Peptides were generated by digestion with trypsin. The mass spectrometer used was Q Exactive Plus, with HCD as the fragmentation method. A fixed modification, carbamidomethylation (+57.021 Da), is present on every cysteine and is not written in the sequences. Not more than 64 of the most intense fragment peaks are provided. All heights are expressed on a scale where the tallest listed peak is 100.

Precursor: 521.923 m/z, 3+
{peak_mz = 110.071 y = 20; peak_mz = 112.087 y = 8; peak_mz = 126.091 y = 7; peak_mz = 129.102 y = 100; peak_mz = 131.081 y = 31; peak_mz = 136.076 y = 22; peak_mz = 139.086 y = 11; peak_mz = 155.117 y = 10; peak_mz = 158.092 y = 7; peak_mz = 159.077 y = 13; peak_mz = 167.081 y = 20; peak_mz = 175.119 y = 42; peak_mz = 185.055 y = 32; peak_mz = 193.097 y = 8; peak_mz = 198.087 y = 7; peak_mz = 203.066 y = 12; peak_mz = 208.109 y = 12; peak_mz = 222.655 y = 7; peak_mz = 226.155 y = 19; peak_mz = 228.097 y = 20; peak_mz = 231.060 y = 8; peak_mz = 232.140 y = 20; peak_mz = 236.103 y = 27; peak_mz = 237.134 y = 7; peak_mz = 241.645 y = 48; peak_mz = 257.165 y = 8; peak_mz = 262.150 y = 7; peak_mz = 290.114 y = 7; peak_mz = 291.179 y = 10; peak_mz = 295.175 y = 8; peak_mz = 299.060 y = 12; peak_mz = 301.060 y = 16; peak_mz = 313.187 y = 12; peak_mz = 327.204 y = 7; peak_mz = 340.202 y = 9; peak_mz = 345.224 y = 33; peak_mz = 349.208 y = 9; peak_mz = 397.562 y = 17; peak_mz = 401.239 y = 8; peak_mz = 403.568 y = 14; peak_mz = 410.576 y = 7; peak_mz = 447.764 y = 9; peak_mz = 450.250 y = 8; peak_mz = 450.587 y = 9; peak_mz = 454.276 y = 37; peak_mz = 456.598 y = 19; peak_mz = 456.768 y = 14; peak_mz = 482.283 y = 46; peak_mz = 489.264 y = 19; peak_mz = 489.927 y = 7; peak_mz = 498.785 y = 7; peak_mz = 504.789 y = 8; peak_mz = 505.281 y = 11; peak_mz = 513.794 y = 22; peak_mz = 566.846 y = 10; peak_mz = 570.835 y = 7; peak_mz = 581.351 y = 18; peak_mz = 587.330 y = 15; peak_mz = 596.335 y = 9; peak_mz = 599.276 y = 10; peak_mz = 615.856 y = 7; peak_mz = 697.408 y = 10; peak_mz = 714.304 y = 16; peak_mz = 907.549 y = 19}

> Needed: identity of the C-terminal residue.
It is arginine (R).

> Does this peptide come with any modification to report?
Yes. Modification(s): phosphorylation on S1 and phosphorylation on S3.

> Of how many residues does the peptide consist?
13 residues long.

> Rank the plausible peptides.
- S(+79.97)PS(+79.97)PKPTKVHIGR | good, 90%

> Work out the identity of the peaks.
110.071 → Imm-H
112.087 → Imm-R-NH3
158.092 → y1-NH3
167.081 → b2-H3PO4
175.119 → y1
232.140 → y2
241.645 → y4²⁺
291.179 → y5²⁺
327.204 → KPT internal
345.224 → y3
454.276 → y8²⁺
482.283 → y4
489.264 → precursor-H3PO4³⁺
566.846 → y10²⁺
581.351 → y5
907.549 → y8